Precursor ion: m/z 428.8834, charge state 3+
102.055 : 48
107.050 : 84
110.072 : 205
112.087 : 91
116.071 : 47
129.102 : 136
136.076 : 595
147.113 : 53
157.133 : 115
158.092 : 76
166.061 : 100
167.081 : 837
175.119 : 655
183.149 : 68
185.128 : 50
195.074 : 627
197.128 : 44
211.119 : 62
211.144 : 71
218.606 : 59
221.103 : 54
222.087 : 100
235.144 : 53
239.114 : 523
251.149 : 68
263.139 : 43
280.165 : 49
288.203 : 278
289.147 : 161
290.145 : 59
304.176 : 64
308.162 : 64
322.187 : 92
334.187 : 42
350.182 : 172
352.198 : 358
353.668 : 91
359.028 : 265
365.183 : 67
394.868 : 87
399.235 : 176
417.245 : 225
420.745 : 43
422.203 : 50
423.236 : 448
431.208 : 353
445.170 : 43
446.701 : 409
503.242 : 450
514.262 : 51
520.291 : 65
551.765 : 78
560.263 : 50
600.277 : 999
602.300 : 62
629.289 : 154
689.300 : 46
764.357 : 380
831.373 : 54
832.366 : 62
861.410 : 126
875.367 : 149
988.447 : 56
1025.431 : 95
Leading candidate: LS(-h2o)PLGEEMRDR (prob. 0.90)
Molecular formula: C53H89N17O18S
Precursor error: -0.7 ppm
Share of listed intensity explained: 22%
Species: Homo sapiens
Neutral mass: 1283.628 Da
Ion assignments: imm. E 102.055, imm. R-NH3 112.087, y1-NH3 158.092, y1 175.119, b3 280.165, y4++ 289.147, y2 290.145, y5++ 353.668, y7++ 446.701, y8++ 503.242, y9++ 551.765, y4-NH3 560.263, y5-NH3 689.300, y7-NH3 875.367, y8-NH3 988.447

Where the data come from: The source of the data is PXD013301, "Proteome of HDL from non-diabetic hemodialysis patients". Sample origin: Homo sapiens. The sample: material: HDL from plasma; clinical group: healthy control (potential kidney donor). Proteolytic enzyme: trypsin. Data acquired on Q Exactive.